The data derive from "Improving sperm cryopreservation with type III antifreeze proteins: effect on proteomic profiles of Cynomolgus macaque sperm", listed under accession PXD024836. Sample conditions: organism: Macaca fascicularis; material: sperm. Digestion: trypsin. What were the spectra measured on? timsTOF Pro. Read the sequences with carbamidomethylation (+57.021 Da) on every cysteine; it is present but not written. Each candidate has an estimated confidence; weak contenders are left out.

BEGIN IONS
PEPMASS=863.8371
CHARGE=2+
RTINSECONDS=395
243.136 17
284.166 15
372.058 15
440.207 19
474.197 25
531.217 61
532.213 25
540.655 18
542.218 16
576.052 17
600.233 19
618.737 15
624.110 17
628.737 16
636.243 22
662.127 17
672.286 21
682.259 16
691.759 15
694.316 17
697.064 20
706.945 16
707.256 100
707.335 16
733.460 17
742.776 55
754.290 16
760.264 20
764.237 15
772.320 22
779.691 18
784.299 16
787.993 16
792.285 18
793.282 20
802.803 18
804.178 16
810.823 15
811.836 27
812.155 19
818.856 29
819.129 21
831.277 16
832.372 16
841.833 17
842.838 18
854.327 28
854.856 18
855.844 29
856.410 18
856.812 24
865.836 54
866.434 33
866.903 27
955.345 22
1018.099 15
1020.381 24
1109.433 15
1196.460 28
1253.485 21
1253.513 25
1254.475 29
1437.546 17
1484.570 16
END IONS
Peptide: LEACGPGSSCSSEEEK
Assignment confidence: probable
Other candidates: none close
Elemental formula: C66H107N19O31S2; Share of listed intensity explained: 24%; Bond coverage: 5 of 15; Precursor neutral mass: 1725.660 Da; Order not shown by the fragments: L1-E2, P6-S8, S9-K16
Annotated peaks: b4 at 474.197, b5 at 531.217, y12-NH3²⁺ at 618.737, y13²⁺ at 707.256, y14²⁺ at 742.776, b8 at 772.320, y8 at 955.345, y11 at 1196.460, y12 at 1253.485